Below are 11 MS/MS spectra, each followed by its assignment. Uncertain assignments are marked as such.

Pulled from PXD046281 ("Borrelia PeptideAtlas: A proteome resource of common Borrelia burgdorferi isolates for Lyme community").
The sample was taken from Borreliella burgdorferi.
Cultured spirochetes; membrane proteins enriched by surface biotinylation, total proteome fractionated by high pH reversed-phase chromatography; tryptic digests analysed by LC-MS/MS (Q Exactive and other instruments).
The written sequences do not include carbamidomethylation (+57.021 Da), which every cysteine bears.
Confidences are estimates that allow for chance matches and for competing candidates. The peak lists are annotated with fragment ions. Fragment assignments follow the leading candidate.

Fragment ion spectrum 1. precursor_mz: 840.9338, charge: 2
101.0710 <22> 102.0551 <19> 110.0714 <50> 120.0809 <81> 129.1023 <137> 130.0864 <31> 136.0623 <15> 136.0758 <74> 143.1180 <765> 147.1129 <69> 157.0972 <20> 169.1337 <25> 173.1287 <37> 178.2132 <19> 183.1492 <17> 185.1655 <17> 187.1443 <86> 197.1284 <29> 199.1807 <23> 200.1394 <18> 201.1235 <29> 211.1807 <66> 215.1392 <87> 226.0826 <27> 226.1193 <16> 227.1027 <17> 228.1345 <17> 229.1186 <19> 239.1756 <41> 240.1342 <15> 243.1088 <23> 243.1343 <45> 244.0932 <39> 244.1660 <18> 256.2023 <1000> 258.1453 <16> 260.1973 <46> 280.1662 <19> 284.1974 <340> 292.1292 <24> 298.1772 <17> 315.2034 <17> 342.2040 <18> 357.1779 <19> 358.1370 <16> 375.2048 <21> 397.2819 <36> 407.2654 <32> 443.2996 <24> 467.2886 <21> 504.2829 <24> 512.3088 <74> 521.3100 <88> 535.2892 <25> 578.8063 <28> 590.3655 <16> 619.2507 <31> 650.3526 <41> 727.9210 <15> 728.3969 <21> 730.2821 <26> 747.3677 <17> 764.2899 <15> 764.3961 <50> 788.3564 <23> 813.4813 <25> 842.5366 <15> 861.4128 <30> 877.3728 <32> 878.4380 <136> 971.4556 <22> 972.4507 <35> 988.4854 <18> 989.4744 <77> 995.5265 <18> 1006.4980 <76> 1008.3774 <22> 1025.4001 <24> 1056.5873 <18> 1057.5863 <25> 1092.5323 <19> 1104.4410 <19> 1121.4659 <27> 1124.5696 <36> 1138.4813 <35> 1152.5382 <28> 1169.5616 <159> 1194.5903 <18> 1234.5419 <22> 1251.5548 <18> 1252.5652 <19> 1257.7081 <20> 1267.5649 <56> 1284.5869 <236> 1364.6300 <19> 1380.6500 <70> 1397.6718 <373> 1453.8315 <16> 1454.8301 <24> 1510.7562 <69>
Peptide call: not identified

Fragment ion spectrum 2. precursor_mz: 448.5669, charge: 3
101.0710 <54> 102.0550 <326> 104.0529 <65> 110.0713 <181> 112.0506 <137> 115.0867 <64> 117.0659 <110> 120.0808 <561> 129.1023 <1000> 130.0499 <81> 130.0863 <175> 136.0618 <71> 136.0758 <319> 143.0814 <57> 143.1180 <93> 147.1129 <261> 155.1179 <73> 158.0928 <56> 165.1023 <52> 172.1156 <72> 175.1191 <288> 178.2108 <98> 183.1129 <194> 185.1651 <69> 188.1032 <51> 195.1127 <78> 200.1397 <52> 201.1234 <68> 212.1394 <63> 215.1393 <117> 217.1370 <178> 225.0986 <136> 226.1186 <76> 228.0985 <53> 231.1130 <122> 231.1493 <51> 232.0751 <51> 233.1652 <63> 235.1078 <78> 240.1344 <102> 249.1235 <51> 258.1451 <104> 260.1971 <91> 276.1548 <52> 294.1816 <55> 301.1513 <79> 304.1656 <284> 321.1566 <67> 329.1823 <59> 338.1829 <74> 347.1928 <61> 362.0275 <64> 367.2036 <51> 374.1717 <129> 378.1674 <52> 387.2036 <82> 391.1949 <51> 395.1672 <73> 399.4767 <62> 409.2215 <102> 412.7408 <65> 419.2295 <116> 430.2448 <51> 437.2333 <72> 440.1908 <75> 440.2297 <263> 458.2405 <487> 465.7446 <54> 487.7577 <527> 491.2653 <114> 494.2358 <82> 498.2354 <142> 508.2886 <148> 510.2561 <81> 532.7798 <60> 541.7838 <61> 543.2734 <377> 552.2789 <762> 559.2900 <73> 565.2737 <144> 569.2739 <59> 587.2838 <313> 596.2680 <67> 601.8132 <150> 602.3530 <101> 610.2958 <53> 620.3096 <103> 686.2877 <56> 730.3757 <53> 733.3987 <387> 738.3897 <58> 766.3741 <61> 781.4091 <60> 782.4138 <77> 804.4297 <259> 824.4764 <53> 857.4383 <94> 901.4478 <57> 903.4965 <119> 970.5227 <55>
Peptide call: unidentified

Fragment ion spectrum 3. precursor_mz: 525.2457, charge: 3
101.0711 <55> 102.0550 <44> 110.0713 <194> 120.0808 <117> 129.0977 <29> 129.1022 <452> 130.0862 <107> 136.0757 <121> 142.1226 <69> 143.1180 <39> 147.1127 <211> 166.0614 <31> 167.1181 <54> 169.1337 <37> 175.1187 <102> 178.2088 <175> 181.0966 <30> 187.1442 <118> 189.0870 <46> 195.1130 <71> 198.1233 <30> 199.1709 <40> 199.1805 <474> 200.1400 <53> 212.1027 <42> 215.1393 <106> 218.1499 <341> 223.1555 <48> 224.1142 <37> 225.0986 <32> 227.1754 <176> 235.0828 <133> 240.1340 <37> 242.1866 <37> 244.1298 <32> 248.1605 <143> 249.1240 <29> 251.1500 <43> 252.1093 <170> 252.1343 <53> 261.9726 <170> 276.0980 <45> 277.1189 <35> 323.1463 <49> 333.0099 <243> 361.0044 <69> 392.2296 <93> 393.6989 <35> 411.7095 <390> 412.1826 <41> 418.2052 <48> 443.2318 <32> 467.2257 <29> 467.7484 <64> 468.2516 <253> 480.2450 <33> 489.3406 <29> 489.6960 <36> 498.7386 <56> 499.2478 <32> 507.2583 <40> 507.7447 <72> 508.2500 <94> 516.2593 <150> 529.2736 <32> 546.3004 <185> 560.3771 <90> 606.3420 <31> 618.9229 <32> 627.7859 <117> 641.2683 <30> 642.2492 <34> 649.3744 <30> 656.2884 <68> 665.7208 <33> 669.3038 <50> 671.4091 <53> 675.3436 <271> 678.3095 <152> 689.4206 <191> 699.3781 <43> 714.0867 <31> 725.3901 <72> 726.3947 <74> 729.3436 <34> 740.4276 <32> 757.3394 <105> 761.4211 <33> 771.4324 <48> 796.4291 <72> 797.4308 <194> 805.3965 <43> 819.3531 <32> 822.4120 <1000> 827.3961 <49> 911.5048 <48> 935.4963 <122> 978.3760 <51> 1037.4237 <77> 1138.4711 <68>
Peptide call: none found

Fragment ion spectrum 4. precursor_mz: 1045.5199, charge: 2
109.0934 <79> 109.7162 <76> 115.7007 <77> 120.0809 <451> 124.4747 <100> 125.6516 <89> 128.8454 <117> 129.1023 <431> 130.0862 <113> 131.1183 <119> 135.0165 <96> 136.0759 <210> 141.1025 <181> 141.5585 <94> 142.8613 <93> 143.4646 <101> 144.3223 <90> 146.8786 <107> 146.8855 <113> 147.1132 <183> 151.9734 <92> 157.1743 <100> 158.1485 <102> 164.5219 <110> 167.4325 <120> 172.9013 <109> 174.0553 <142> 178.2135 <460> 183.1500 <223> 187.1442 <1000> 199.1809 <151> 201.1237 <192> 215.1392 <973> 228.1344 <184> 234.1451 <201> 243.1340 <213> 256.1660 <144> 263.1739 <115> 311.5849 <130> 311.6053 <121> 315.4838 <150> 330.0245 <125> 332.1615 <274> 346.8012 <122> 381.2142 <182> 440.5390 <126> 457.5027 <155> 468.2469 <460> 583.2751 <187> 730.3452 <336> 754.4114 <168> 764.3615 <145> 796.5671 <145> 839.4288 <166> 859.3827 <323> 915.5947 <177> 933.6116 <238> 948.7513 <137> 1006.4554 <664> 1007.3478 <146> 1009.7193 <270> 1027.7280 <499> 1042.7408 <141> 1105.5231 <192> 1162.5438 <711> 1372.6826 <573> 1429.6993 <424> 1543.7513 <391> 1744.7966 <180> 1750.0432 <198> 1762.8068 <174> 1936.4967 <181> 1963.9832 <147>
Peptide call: none found

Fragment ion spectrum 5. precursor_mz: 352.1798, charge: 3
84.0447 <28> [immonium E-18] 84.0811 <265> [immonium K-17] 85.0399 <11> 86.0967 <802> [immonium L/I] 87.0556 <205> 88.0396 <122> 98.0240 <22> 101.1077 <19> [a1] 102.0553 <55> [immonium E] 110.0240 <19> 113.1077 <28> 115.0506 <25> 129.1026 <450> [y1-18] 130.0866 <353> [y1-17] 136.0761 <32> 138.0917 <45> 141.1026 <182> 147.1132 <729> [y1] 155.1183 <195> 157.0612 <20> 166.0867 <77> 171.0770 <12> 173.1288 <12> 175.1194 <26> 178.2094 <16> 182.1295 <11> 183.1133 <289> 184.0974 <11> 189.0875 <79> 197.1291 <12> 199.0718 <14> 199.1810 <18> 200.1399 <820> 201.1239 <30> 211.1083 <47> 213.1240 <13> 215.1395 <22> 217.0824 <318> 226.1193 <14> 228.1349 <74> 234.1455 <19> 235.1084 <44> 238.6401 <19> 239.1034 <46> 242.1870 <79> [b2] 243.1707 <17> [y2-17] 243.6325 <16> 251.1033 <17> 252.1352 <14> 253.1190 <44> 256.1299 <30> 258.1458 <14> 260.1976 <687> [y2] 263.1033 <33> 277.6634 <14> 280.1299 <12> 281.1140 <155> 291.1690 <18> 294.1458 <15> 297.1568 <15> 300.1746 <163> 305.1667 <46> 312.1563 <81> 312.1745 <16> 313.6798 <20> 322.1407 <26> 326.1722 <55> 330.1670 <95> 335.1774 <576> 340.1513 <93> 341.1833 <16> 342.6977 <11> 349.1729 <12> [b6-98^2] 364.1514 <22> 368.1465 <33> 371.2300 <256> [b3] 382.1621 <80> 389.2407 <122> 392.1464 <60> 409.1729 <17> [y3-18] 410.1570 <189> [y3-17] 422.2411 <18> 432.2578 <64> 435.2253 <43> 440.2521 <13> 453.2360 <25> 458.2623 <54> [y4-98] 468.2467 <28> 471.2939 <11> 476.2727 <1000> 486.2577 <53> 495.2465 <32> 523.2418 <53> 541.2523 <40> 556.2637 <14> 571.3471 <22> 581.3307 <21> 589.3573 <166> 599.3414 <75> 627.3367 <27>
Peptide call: KLEQES[Phospho]IK 98%
Chemical formula: C42H76N11O18P; Theoretical neutral mass: 1053.5107 Da

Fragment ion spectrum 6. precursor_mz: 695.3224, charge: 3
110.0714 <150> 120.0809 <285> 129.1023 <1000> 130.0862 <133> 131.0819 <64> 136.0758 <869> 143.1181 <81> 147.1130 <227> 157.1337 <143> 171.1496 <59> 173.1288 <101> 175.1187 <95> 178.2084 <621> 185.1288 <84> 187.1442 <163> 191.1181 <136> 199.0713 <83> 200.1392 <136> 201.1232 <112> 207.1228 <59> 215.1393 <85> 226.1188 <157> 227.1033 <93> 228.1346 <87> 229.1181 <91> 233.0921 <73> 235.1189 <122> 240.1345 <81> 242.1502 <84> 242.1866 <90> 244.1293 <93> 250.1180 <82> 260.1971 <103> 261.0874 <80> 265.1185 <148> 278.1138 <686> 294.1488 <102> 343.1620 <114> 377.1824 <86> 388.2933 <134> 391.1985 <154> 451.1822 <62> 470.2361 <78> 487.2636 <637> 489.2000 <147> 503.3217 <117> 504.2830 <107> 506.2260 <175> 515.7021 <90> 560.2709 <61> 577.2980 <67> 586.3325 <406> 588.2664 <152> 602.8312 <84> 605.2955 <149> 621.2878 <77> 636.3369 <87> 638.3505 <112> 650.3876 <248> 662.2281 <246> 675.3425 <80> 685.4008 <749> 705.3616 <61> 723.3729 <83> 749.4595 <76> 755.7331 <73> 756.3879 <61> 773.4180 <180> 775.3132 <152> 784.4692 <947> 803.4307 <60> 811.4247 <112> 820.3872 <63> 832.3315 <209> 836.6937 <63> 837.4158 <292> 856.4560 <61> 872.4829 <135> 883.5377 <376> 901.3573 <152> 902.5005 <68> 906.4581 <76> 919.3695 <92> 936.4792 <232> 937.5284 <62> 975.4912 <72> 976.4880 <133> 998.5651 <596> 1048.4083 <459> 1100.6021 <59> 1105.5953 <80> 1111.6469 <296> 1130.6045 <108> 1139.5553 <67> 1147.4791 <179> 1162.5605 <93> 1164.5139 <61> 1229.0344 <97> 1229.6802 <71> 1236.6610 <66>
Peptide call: none found

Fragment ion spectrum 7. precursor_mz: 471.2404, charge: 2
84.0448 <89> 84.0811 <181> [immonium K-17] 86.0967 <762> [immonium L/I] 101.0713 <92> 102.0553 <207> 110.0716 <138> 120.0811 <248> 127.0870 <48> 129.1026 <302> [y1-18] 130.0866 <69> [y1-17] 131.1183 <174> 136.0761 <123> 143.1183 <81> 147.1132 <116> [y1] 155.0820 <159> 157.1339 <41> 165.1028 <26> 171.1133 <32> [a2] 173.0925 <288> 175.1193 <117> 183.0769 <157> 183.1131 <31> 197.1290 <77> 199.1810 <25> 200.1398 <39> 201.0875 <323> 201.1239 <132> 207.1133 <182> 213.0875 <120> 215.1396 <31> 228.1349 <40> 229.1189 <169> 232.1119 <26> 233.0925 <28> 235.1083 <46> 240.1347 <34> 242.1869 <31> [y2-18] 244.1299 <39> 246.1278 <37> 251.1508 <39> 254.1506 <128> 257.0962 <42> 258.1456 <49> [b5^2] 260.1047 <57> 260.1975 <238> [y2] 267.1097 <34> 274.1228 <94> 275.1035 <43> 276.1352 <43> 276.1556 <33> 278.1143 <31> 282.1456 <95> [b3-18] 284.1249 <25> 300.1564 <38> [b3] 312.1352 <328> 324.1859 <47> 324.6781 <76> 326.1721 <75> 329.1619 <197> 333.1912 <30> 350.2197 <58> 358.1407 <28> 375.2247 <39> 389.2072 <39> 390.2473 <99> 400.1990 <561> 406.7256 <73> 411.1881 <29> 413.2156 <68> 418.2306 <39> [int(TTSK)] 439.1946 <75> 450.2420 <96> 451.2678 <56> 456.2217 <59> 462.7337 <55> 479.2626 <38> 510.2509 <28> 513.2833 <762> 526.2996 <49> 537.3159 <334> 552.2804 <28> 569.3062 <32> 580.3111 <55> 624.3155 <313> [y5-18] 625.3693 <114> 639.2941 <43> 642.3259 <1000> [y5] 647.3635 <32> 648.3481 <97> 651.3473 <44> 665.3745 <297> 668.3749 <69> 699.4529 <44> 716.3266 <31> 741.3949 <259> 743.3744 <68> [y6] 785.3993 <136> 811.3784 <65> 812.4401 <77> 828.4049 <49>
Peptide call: PTTSKS[Phospho]LK 85%; alternatively PTTS[Phospho]KSLK 10%
Chemical formula: C37H69N10O16P; Theoretical neutral mass: 940.4631 Da

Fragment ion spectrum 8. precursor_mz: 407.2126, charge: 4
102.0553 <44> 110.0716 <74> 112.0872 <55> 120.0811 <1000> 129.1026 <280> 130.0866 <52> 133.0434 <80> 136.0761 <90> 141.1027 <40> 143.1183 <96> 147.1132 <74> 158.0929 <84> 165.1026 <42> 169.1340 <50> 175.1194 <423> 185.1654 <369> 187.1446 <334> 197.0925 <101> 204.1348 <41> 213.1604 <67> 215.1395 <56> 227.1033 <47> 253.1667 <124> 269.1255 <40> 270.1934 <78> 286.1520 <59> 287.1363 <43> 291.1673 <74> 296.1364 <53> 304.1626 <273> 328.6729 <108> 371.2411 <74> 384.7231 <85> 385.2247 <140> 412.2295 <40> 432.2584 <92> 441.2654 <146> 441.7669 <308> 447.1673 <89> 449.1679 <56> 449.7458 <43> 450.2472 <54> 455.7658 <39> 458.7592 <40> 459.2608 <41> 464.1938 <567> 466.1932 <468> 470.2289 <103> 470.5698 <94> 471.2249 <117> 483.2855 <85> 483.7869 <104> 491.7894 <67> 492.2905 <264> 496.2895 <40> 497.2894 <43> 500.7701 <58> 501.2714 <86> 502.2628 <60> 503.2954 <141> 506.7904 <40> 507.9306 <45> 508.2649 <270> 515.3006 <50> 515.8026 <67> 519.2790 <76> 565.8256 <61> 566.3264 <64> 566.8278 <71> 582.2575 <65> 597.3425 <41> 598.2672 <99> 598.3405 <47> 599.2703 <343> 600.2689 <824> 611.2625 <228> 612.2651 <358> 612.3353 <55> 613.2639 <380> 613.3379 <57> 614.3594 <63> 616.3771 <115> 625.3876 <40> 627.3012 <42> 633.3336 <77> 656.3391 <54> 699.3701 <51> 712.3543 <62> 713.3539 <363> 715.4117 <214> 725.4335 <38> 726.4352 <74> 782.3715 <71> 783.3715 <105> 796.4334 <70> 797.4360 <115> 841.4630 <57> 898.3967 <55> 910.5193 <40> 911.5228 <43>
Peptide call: no confident match

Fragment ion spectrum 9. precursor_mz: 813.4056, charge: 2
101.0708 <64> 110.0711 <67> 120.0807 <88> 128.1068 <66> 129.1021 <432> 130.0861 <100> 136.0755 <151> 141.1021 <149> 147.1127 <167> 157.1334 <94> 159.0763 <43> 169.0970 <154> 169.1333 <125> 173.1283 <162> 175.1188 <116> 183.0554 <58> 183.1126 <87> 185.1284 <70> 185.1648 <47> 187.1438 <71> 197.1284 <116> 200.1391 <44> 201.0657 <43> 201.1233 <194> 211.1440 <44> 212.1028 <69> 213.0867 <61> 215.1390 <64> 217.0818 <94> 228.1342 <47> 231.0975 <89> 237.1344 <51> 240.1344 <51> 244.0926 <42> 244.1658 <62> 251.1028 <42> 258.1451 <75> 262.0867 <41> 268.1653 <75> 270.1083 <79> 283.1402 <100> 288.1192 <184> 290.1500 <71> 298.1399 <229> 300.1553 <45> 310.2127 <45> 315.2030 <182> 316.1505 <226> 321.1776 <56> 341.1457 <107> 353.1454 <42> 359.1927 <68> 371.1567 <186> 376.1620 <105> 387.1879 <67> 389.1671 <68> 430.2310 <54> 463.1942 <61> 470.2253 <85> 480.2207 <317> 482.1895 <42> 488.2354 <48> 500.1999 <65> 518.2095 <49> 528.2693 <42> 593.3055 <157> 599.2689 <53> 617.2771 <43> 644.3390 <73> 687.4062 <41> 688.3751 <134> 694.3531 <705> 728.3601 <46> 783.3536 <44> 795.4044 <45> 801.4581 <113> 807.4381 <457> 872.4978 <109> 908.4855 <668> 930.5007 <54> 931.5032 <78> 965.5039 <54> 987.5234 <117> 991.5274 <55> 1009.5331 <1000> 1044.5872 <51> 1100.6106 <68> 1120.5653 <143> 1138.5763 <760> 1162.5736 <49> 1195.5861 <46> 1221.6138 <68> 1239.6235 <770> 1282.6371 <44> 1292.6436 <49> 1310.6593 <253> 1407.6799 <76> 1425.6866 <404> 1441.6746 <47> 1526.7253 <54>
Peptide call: no reliable match

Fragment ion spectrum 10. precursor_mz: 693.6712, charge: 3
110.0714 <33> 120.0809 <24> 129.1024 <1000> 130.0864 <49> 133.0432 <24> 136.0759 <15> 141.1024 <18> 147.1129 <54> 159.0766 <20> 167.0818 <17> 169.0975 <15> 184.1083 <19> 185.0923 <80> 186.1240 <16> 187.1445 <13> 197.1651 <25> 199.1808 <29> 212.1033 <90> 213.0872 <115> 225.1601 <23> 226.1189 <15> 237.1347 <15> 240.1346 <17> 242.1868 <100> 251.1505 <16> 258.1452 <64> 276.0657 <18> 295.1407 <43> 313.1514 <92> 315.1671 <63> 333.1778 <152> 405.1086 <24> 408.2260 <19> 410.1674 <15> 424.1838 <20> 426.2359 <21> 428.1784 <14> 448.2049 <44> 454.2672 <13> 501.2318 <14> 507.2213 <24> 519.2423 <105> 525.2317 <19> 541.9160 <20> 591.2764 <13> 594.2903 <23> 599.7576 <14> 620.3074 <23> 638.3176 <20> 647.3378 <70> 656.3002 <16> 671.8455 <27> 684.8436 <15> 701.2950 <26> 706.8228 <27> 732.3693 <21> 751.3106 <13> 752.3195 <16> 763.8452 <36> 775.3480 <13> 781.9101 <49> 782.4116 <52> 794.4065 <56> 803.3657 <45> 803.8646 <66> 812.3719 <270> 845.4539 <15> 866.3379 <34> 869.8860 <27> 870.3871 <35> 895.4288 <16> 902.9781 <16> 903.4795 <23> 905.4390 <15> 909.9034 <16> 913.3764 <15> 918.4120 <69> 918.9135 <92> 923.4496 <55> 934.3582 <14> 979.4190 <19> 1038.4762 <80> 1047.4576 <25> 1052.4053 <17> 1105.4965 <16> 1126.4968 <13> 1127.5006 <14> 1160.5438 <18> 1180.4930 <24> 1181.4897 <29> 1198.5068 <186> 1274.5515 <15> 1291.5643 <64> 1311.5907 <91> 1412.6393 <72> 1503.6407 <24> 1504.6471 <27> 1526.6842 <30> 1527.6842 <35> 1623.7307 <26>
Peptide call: no peptide assigned

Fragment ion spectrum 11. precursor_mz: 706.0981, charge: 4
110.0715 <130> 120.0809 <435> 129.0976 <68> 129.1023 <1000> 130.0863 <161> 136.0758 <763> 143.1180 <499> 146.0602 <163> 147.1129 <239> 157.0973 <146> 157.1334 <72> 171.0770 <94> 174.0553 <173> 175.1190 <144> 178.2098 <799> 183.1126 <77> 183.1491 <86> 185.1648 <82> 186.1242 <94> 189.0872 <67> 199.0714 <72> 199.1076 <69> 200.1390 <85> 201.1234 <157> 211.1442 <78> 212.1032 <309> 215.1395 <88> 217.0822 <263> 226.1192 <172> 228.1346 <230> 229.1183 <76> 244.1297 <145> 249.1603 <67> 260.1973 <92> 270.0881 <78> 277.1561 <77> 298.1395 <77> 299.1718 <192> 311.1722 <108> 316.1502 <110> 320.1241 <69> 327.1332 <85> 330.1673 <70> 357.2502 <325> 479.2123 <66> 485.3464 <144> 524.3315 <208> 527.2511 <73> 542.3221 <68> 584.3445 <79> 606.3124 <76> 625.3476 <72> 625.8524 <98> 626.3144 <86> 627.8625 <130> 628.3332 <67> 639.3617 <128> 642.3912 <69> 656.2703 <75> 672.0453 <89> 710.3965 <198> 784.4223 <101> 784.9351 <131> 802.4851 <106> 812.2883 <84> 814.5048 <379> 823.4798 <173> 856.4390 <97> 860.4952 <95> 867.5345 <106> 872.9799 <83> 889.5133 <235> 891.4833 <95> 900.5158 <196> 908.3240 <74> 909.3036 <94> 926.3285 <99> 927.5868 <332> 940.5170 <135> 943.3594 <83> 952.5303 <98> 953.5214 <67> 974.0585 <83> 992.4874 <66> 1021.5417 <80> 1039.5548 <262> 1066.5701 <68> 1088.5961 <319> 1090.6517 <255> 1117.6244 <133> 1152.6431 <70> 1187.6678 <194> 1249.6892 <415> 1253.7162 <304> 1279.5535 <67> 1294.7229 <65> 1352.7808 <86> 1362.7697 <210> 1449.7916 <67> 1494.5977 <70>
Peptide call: no confident match